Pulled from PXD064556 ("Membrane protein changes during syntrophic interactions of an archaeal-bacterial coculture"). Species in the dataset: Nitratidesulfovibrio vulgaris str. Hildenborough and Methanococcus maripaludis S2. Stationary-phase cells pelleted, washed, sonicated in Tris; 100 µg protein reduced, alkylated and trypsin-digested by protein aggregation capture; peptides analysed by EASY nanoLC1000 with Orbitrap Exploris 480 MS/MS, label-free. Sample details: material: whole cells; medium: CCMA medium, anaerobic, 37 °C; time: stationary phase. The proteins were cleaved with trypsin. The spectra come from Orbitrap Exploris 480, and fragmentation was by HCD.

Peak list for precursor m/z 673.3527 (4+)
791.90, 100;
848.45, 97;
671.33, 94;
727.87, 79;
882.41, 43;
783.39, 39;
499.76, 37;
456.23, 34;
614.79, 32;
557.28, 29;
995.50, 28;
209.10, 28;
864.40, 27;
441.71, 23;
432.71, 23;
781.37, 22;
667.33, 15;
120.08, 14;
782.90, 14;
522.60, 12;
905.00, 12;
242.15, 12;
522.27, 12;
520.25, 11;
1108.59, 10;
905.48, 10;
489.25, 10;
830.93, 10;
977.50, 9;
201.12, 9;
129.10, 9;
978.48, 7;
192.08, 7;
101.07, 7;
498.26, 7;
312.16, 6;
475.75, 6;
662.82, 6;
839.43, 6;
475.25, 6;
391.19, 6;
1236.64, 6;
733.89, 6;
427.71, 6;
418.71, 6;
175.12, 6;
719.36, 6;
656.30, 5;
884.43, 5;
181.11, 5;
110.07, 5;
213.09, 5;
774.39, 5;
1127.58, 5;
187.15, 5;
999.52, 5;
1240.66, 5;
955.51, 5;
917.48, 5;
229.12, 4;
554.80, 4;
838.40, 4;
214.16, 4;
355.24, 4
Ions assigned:
y(1) 175.12
y(4) 456.23
y(9)^2+ 499.76
y(10)^2+ 557.28
y(11)^2+ 614.79
y(12)^2+ 671.33
y(13)^2+ 727.87
y(14)^2+ 791.90
y(15)^2+ 848.45
y(16)^2+ 905.00
y(17)^2+ 955.51
b(2) 209.10
b(5) 520.25
b(6) 667.33
b(7) 781.37
b(7)^2+ 391.19
b(8) 882.41
b(8)^2+ 441.71
b(9) 995.50
b(9)^2+ 498.26
b(10) 1108.59
b(10)^2+ 554.80
b(11) 1236.64
b(23)^3+ 839.43
y(12)-NH3^2+ 662.82
y(13)-NH3^2+ 719.36
y(14)-H2O^2+ 782.90
y(14)-NH3^2+ 783.39
b(8)-H2O 864.40
b(8)-H2O^2+ 432.71
b(9)-H2O 977.50
b(9)-NH3 978.48
b(9)-H2O^2+ 489.25
a(2) 181.11
int. LD-CO 201.12
int. PD 213.09
int. LQ-CO 214.16
int. LD 229.12
int. LQ 242.15
int. PDV 312.16
int. LLQ 355.24
immonium Q 101.07
immonium H 110.07
immonium F 120.08
First choice: AHPDVFNTLLQILDDGRLTDSHGR
Assignment confidence: 99%
Runners-up: none close
Chemical formula: C116H184N36O38 | Monoisotopic mass: 2689.3572 Da | Intensity explained: 88% | Bonds covered: 14 of 23 | Protein: Chaperone protein ClpB (clpB, Q72AW6) | Residues: 687-710 | Residues whose order the peaks leave open: A1-H2, P3-V5, G16-D20, S21-G23